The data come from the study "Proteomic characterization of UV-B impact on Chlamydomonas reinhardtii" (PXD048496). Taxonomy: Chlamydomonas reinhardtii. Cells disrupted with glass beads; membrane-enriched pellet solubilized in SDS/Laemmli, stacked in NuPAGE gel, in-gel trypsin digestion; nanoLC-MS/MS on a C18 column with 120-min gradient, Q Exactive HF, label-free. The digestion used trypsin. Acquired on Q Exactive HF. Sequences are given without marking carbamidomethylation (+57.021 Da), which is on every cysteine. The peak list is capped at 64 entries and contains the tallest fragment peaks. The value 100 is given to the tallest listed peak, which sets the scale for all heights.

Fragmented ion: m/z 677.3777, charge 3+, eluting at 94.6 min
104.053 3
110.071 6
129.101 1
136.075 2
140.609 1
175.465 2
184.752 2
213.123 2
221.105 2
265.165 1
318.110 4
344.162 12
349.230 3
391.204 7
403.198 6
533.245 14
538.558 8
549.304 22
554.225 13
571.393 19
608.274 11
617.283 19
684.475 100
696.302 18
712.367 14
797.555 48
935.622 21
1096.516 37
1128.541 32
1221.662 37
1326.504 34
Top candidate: (-17.03)-QLGHNYIGTEHILLGLLR
Assignment confidence: high, 90%
Runners-up: none found
Share of listed intensity explained: 55%
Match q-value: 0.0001
From protein: Clp R domain-containing protein (CHLRE_43g760497v5, A0A2K3CMT5)
Residues: 170-187
Species: Chlamydomonas reinhardtii
Peak assignments:
* 684.475 = y6
* 797.555 = y7
* 1096.516 = b10
* 617.283 = b11^2
* 571.393 = y5
* 696.302 = b6
* 533.245 = b5
* 608.274 = b11-18^2
* 110.071 = imm. H
* 136.075 = imm. Y